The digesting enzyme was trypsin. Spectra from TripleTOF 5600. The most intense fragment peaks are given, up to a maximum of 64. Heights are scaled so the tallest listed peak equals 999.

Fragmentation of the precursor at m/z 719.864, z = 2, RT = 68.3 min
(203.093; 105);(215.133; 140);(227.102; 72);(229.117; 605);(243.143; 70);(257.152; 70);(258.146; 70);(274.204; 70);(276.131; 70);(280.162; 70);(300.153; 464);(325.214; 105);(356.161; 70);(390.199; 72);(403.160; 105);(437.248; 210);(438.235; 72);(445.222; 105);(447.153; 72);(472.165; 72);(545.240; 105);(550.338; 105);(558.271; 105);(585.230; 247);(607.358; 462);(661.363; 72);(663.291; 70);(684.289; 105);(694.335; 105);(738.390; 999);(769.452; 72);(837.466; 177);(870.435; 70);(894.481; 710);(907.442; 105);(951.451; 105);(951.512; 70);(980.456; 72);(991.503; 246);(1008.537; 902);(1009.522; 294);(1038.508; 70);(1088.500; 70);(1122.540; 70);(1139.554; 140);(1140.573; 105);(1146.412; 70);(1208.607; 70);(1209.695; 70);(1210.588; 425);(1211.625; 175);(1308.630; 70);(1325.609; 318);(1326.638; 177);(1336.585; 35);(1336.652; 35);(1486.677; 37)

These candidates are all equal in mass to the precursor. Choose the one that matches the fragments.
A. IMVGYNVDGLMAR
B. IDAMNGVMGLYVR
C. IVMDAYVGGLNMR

Pick B, IDAMNGVMGLYVR. Matched b and y ions stand at 2 for A, 13 for B and 1 for C.

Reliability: near certain, 99%
Matched peaks:
y6	738.390
y9	1008.537
y8	894.481
b2	229.117
b3	300.153
y5	607.358
y11	1210.588
y12	1325.609
b6-NH3	585.230
y9-NH3	991.503
y3	437.248
y7	837.466
y10	1139.554
b5	545.240
y4	550.338
b7-NH3	684.289
y10-NH3	1122.540
y12-NH3	1308.630